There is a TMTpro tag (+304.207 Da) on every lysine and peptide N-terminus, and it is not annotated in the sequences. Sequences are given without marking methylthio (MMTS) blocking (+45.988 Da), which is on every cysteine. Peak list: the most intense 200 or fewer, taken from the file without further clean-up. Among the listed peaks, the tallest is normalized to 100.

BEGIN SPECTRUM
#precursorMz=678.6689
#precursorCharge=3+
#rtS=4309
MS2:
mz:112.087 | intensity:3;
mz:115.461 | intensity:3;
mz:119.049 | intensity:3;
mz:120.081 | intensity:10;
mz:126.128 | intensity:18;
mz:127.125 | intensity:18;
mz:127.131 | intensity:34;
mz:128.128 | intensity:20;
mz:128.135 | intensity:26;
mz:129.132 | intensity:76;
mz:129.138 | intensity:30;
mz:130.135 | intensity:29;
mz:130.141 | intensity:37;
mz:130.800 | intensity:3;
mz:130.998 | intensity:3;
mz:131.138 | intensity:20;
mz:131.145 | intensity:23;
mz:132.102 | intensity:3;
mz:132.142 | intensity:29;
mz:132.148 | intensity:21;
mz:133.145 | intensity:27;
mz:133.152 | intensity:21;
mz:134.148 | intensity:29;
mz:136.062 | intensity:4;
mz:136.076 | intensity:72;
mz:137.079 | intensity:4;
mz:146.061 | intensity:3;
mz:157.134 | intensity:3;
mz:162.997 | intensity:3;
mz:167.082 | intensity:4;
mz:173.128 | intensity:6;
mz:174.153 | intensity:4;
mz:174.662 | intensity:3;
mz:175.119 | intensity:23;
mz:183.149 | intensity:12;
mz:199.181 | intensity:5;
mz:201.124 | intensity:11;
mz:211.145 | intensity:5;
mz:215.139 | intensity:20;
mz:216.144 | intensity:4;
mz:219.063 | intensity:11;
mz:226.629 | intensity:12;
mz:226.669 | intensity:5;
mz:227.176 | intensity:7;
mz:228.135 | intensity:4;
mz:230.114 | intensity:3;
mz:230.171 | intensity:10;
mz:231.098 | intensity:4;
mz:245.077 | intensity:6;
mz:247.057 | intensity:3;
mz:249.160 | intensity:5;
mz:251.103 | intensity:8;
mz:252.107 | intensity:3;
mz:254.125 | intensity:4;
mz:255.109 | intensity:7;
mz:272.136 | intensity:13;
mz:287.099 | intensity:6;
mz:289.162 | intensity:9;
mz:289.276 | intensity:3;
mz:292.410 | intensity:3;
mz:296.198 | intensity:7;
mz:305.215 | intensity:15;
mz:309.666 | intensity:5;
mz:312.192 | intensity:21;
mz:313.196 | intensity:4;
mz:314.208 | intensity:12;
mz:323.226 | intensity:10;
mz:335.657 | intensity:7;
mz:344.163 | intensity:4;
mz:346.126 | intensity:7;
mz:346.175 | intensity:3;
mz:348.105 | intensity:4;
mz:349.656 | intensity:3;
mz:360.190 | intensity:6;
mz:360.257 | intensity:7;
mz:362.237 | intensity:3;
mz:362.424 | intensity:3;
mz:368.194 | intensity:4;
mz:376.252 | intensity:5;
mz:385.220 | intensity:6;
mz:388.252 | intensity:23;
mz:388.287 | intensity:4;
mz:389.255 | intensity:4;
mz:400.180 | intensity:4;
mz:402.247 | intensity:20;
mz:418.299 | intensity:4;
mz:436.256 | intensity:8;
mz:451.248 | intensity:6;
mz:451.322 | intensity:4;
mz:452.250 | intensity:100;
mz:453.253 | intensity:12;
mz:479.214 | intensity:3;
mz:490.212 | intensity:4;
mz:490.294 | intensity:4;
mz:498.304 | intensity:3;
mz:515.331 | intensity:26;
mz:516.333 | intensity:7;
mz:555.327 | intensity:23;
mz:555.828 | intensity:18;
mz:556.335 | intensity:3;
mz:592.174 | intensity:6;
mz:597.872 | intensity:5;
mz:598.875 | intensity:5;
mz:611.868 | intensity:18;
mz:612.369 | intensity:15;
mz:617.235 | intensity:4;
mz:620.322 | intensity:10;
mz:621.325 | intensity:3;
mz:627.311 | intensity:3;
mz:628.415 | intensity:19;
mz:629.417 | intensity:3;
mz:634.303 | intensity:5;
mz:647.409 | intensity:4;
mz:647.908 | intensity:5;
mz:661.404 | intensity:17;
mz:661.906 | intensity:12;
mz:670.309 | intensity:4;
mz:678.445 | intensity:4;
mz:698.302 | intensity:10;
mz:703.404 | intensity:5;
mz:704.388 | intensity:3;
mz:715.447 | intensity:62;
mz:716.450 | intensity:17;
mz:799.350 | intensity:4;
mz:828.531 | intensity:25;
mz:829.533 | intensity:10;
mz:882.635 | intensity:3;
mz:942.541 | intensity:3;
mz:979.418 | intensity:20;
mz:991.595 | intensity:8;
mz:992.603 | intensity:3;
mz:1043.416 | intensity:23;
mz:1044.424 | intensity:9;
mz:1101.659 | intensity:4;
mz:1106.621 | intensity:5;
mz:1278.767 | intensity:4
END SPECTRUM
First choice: M(ox)PCTEDYLSLILNR, confident, 99%
Modifications: oxidation on M1
Elemental formula: C81[13C]7H145N19[15N]2O27S3
Calculated mass: 2032.9956 Da
Explained intensity: 70%
Bond coverage: 12 of 13
Source protein: Albumin (ALB, P02769)
Position in protein: 469-482
Organism: Bos taurus
Precursor neutral mass: 2032.985 Da
Assignments: 112.087 [immonium R-NH3], 126.128 [reporter], 127.125 [reporter], 127.131 [reporter], 128.128 [reporter], 128.135 [reporter], 129.132 [reporter], 129.138 [reporter], 130.135 [reporter], 130.141 [reporter], 131.138 [reporter], 131.145 [reporter], 132.142 [reporter], 132.148 [reporter], 133.145 [reporter], 133.152 [reporter], 134.148 [reporter], 136.076 [immonium Y], 137.079 [immonium Y isotope], 173.128 [int. LS-CO], 175.119 [y1], 199.181 [int. LI-CO], 201.124 [int. LS], 219.063 [int. PC-CO], 227.176 [int. LI], 228.135 [int. LN], 231.098 [int. TE], 245.077 [int. ED], 247.057 [int. PC], 272.136 [y2-NH3], 289.162 [y2], 296.198 [int. LSL-H2O], 305.215 [whole tag], 314.208 [int. LSL], 346.126 [int. TED], 348.105 [int. PCT], 385.220 [y3-NH3], 402.247 [y3], 452.250 [b1], 453.253 [b1 isotope], 479.214 [int. DYLS], 498.304 [y4-NH3], 515.331 [y4], 516.333 [y4 isotope], 592.174 [int. PCTED], 628.415 [y5], 629.417 [y5 isotope], 634.303 [b3-CH4SO], 670.309 [a3], 698.302 [b3], 715.447 [y6], 716.450 [y6 isotope], 799.350 [b4], 828.531 [y7], 829.533 [y7 isotope], 979.418 [b6-CH4SO], 991.595 [y8], 992.603 [y8 isotope], 1043.416 [b6], 1044.424 [b6 isotope], 1106.621 [y9]

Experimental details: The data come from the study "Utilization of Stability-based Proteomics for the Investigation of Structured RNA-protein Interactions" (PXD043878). Material from Homo sapiens was analysed. The sample: strain: LNCaP; material: nuclear lysate. The protease used was trypsin. Instrument = Orbitrap Exploris 480; fragmentation = HCD.